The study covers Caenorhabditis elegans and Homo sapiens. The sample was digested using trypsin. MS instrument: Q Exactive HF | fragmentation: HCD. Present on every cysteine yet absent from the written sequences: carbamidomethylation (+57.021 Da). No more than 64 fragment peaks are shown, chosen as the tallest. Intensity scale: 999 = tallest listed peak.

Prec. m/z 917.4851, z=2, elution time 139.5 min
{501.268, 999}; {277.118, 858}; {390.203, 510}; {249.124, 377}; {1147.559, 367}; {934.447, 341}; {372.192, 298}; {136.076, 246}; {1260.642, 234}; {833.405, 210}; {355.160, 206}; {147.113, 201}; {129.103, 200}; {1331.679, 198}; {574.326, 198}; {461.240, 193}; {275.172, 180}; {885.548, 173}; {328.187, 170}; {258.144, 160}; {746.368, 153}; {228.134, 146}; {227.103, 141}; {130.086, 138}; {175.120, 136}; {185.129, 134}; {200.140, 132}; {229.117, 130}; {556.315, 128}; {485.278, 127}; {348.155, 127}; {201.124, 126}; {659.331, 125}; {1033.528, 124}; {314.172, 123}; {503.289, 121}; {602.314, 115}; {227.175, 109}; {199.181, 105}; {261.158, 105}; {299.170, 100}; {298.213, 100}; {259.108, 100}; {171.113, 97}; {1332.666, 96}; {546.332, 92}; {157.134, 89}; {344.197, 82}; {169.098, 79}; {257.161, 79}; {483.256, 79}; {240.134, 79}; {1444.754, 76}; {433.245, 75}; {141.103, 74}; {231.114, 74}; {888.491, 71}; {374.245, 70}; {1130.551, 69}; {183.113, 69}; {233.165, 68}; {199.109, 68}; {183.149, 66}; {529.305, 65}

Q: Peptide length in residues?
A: Its length is 17 residues.

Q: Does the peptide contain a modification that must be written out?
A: Negative.

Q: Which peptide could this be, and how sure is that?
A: EFLLAINVTSSGTPEQK
Conf.: 0.99

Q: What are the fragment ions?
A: 129.103 = y1-H2O+, 130.086 = y1-NH3+, 147.113 = y1+, 157.134 = int(LA-CO), 171.113 = int(TP-CO), 183.113 = int(VT-H2O), 185.129 = int(LA), 199.109 = int(TP), 199.181 = int(LL-CO), 200.140 = int(IN-CO), 201.124 = int(VT), 227.103 = int(PE), 227.175 = int(LL), 228.134 = int(IN), 233.165 = int(FL-CO), 249.124 = a2+, 257.161 = y2-H2O+, 258.144 = y2-NH3+, 259.108 = b2-H2O+, 261.158 = int(FL), 275.172 = y2+, 277.118 = b2+, 298.213 = int(LLA), 299.170 = int(AIN), 355.160 = int(PEQ), 372.192 = b3-H2O+, 374.245 = int(FLL), 390.203 = b3+, 483.256 = y4-H2O+, 485.278 = b4-H2O+, 501.268 = y4+, 503.289 = b4+, 546.332 = a5+, 556.315 = b5-H2O+, 574.326 = b5+, 602.314 = y5+, 659.331 = y6+, 746.368 = y7+, 833.405 = y8+, 934.447 = y9+, 1147.559 = y11+, 1260.642 = y12+, 1331.679 = y13+, 1444.754 = y14+

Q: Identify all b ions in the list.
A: b2, b3, b4 and b5.

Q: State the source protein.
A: Neuronal calcium sensor 2 (ncs-2, P36609, Caenorhabditis elegans), residues 86 to 102.

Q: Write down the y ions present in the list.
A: y1, y2, y4, y5, y6, y7, y8, y9, y11, y12, y13 and y14.

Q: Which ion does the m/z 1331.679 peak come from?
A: The peak at m/z 1331.679 is assigned to y13+, which represents the last 13 residues (AINVTSSGTPEQK), charge 1+.